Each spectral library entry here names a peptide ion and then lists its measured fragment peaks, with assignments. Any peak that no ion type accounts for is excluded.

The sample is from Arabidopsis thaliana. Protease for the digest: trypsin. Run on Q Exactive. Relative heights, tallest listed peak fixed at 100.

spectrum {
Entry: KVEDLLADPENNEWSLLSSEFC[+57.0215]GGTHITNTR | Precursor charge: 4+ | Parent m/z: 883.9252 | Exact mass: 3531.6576
| m/e | I(rel) | assignment |
| ----- | ----- | ----- |
| 120.08 | 71 | imm. F |
| 159.09 | 90 | imm. W |
| 173.13 | 16 | internal SL-CO |
| 175.12 | 17 | y1 |
| 199.11 | 15 | internal PE-CO |
| 201.12 | 23 | internal SL |
| 215.14 | 12 | internal IT |
| 227.10 | 20 | internal PE |
| 227.18 | 12 | internal LL |
| 229.12 | 13 | internal VE |
| 276.17 | 12 | y2 |
| 300.16 | 12 | internal LAD |
| 387.21 | 13 | internal WSL |
| 390.21 | 19 | y3 |
| 478.75 | 12 | y9(2+) |
| 491.26 | 100 | y4 |
| 558.77 | 38 | y10(2+) |
| 584.23 | 44 | internal PENNE |
| 585.32 | 16 | b5 |
| 604.34 | 39 | y5 |
| 632.31 | 22 | y11(2+) |
| 698.41 | 49 | b6 |
| 740.34 | 78 | y13(2+) |
| 741.40 | 48 | y6 |
| 769.45 | 72 | b7 |
| 783.86 | 96 | y14(2+) |
| 840.40 | 89 | y15(2+) |
| 842.46 | 19 | y7 |
| 896.94 | 21 | y16(2+) |
| 899.47 | 18 | y8 |
| 940.46 | 81 | y17(2+) |
| 956.49 | 81 | y9 |
| 1033.49 | 47 | y18(2+) |
| 1116.52 | 70 | y10 |
| 1263.59 | 38 | y11 |
| 1264.59 | 40 | y11+i |
| 1467.71 | 21 | b13 |
| 1566.68 | 23 | y14 |
}
Estimated probability: 99%

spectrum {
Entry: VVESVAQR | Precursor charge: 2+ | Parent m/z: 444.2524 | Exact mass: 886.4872
| m/e | I(rel) | assignment |
| ----- | ----- | ----- |
| 158.09 | 4 | y1-NH3 |
| 171.15 | 67 | a2 |
| 175.12 | 38 | y1 |
| 199.15 | 20 | b2 |
| 303.18 | 5 | y2 |
| 374.21 | 14 | y3 |
| 473.29 | 5 | y4 |
| 560.32 | 35 | y5 |
| 671.35 | 12 | y6-H2O |
| 672.34 | 4 | y6-NH3 |
| 689.36 | 100 | y6 |
| 788.43 | 14 | y7 |
}
Estimated probability: 99%

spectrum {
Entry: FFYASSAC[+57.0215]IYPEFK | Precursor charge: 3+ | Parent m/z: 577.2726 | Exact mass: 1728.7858
| m/e | I(rel) | assignment |
| ----- | ----- | ----- |
| 120.08 | 100 | imm. F |
| 129.10 | 27 | y1-H2O |
| 130.09 | 12 | y1-NH3 |
| 133.04 | 26 | imm. C(cam) |
| 136.08 | 62 | imm. Y |
| 147.11 | 19 | y1 |
| 260.64 | 5 | y4(2+) |
| 267.15 | 33 | a2 |
| 276.17 | 5 | y2-H2O |
| 294.18 | 44 | y2 |
| 295.15 | 16 | b2 |
| 374.17 | 14 | internal PEF |
| 382.18 | 7 | internal FYA |
| 390.17 | 8 | internal YPE |
| 405.22 | 10 | y3-H2O |
| 423.23 | 7 | y3 |
| 458.21 | 12 | b3 |
| 520.28 | 88 | y4 |
| 529.25 | 7 | b4 |
| 598.27 | 7 | b5-H2O |
| 683.34 | 48 | y5 |
| 796.43 | 17 | y6 |
| 956.46 | 12 | y7 |
}
Estimated probability: 99%